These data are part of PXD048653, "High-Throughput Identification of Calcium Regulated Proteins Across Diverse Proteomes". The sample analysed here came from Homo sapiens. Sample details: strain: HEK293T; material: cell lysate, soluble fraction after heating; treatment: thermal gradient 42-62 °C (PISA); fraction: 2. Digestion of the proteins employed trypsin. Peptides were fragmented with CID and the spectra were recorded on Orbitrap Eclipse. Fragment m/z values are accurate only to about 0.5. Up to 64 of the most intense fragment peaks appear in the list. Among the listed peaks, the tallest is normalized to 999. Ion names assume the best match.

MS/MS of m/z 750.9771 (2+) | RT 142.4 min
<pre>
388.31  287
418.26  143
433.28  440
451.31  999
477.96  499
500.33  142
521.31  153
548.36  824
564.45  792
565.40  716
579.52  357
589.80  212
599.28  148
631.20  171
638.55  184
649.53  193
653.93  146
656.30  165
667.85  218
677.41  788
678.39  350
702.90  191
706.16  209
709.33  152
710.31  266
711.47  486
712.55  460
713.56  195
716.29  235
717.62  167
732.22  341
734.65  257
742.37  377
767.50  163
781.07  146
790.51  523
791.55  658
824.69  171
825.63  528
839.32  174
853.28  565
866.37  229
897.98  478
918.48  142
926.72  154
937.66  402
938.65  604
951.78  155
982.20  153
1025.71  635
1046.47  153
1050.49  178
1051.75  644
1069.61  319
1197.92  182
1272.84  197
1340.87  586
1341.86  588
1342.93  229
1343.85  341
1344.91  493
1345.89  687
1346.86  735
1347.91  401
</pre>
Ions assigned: y1 = 451.31 | y2 = 564.45 | y3 = 711.47 | y4 = 824.69 | y5 = 937.66 | b1 = 433.28 | b3 = 677.41 | b4 = 790.51 | a3 = 649.53 | p-18^2 = 742.37 | b3 isotope = 678.39
Best candidate: [TMTpro]-QMLLFLK[TMTpro]
Estimated confidence: 98%
Elemental formula: C59[13C]14H123N11[15N]4O15S | Calculated mass: 1499.9395 Da | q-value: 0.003 | Protein: Transcription termination factor 3, mitochondrial (MTERF3, Q96E29) | Protein's organism: Homo sapiens | Observed mass: 1499.940 Da